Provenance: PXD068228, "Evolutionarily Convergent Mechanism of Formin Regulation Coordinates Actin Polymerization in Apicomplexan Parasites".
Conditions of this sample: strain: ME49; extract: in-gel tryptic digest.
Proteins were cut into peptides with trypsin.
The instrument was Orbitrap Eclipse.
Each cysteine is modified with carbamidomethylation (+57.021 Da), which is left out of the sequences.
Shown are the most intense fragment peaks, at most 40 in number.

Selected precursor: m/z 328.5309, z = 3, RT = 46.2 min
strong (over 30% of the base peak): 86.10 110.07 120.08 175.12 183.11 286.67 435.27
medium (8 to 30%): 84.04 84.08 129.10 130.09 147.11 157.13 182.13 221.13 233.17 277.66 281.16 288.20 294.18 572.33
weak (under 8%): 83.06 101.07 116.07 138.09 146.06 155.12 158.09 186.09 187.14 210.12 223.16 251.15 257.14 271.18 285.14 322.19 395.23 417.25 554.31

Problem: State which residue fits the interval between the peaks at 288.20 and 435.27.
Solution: The gap equals 147.07 and corresponds to phenylalanine (F), which has a residue mass of 147.07.

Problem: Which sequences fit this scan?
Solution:
  QVALHFLR | high

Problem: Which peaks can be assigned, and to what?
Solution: y1 (175.12), y2 (288.20), y3 (435.27), y4 (572.33), y4(2+) (286.67), y1-17 (158.09), b2-18 (210.12), b3-18 (281.16), b4-17 (395.23), a1 (101.07), a3 (271.18), int LH-28 (223.16), int LH (251.15), int HF-28 (257.14), int HF (285.14), int ALH (322.19), imm(Q-17) (84.04), imm(L/I) (86.10), imm(H) (110.07), imm(F) (120.08)

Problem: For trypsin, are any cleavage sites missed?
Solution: None present.